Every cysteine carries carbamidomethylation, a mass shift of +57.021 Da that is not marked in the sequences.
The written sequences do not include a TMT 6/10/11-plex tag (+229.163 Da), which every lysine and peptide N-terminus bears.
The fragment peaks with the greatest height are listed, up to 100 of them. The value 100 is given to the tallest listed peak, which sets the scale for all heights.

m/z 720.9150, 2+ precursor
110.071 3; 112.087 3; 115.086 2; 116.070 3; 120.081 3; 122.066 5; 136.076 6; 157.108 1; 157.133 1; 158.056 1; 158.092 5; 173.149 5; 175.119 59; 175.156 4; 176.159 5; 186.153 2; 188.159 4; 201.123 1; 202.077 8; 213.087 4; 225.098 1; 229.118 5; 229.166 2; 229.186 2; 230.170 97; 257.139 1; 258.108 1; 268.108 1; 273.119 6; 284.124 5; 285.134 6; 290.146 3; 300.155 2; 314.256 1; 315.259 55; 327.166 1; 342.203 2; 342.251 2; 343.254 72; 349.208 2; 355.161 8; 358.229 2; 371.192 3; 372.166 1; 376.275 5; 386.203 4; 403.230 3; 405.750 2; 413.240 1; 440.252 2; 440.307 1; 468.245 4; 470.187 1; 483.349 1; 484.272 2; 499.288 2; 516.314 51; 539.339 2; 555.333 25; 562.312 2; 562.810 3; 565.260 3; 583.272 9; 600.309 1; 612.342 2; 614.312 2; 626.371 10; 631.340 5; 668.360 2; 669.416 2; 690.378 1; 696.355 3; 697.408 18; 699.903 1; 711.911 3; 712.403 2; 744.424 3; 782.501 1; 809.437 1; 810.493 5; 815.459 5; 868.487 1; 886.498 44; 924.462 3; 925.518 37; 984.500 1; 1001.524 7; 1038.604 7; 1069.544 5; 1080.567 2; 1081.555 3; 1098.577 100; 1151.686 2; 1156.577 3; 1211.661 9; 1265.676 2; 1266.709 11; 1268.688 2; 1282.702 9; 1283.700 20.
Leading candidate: LPDAAIDLLDR
Match probability: 99%
Other possibilities: none in contention
Chemical formula: C61[13C]4H110N15[15N]O20; Precursor mass error: -2.2 ppm; Explained intensity: 81%; Cleavages seen: 10 of 10; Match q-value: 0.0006; Neutral mass: 1439.815 Da
Interpreted peaks: 1098.577 -> y10, 230.170 -> tag ion, 343.254 -> b1, 175.119 -> y1, 315.259 -> a1, 516.314 -> y4, 886.498 -> y8, 925.518 -> b7, 555.333 -> b3, 697.408 -> b5, 1266.709 -> b10, 626.371 -> b4, 583.272 -> PDAAID internal, 355.161 -> PDAA internal, 1038.604 -> b8, 1001.524 -> y9, 273.119 -> y2-NH3, 158.092 -> y1-NH3, 810.493 -> b6, 284.124 -> PDA internal, 631.340 -> y5, 815.459 -> y7, 229.118 -> ID internal, 386.203 -> y3-NH3, 213.087 -> PD internal, 468.245 -> PDAAI internal, 744.424 -> y6, 290.146 -> y2, 112.087 -> R-NH3 immonium, 1081.555 -> y10-NH3, 371.192 -> DAAI internal, 403.230 -> y3, 711.911 -> p-H2O++, 614.312 -> y5-NH3, 300.155 -> AID internal, 1151.686 -> b9, 342.203 -> IDL internal, 1080.567 -> y10-H2O, 499.288 -> y4-NH3, 669.416 -> a5, 712.403 -> p-NH3++, 782.501 -> a6, 201.123 -> ID-CO internal, 984.500 -> y9-NH3, 440.307 -> b2, 868.487 -> y8-H2O, 413.240 -> AIDL internal, 157.108 -> y1-H2O, 258.108 -> DAA internal

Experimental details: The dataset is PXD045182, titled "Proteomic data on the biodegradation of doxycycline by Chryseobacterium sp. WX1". The sample was sourced from Chryseobacterium sp. P567. Sample details: strain: WX1; material: cells; time: 24 h; medium: doxycycline degradation medium. The digestion used trypsin. The instrument in this experiment was Orbitrap Exploris 480; ions were fragmented by HCD.